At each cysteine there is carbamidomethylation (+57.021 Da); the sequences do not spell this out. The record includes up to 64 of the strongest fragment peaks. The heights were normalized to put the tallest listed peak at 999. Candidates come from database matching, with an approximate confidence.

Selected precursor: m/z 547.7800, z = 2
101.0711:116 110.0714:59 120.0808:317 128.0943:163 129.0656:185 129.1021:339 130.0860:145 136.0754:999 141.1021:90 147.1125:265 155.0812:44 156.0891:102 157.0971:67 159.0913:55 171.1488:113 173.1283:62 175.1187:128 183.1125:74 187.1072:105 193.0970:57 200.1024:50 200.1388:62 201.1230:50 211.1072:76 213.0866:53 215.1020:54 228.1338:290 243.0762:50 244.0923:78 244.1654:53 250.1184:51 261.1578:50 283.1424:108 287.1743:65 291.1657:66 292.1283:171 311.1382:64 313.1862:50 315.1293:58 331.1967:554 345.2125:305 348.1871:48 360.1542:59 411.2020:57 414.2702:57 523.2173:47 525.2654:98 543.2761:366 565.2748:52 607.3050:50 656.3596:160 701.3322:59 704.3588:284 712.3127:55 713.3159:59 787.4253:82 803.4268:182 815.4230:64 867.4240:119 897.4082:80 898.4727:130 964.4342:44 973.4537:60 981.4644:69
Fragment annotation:
* 147.1125 = y_1 +K
* 331.1967 = y_3 +PS
* 543.2761 = y_5 +PD
* 656.3596 = y_6 +L
* 803.4268 = y_7 +F
* 129.0656 = b_2 +AG
* 292.1283 = b_3 +Y
* 129.1021 = y_1-H2O
* 130.0860 = y_1-NH3
* 313.1862 = y_3-H2O
* 525.2654 = y_5-H2O
* 101.0711 = a_2
* 213.0866 = internal PD
* 261.1578 = internal FL
* 283.1424 = internal YF-CO
* 311.1382 = internal YF
* 120.0808 = F immonium
* 136.0754 = Y immonium
Possible sequences:
* AGYFLPDPSK (99%)
Calculated mass: 1093.5444 Da | Backbone bonds with an ion: 6 of 9 | Protein: Sushi, von Willebrand factor type A, EGF and pentraxin domain-containing protein 1-like (LOC116291845, A0A6P8HJ87) | Precursor neutral mass: 1093.545 Da | Order not shown by the fragments: A1-G2, P6-D7, P8-S9

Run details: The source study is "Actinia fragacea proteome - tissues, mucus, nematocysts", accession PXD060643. Sample origin: Actinia fragacea. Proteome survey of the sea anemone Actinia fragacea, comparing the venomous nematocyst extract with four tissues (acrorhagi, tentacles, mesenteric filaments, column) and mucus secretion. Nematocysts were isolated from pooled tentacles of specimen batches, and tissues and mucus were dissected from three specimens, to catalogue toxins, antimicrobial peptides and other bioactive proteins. Recorded for this sample: material: nematocysts; extract: SDT buffer protein extract, trypsin digest. The proteins were cleaved with trypsin. MS instrument: Q Exactive HF.